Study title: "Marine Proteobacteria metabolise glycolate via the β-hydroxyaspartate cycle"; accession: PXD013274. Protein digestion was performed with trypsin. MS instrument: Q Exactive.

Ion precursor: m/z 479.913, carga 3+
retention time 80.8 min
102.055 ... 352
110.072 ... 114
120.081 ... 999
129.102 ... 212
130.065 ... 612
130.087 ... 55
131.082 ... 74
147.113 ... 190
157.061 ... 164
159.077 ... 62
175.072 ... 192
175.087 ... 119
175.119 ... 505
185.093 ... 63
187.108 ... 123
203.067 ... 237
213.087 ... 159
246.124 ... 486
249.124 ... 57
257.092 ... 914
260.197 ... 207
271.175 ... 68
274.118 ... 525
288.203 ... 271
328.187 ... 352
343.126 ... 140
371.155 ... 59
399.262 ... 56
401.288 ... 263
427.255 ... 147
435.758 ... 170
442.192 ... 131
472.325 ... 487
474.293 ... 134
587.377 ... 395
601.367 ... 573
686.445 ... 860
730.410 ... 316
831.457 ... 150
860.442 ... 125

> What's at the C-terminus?
Arginine, written R.

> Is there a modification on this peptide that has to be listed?
No, nothing to report.

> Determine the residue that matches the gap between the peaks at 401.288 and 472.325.
Subtraction gives 71.037, which matches the residue mass of alanine (A) (71.037).

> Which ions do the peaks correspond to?
y1 +R: 175.119
y2 +L: 288.203
y3 +L: 401.288
y4 +A: 472.325
y5 +E: 601.367
y6 +E: 730.410
y7 +T: 831.457
b2 +SD: 203.067
y2-NH3: 271.175
b4-H2O: 371.155
b5-H2O: 442.192
a2: 175.072
internal-EALL: 427.255
immonium E: 102.055
immonium F: 120.081

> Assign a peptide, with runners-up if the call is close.
  SDVSAFTEEALLR 99%

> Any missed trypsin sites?
Zero.

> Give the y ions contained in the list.
y1, y2, y3, y4, y5, y6 and y7.

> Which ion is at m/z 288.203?
The ion observed at m/z 288.203 is y2. It represents the last 2 residues (LR), charge 1+.

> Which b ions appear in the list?
b2.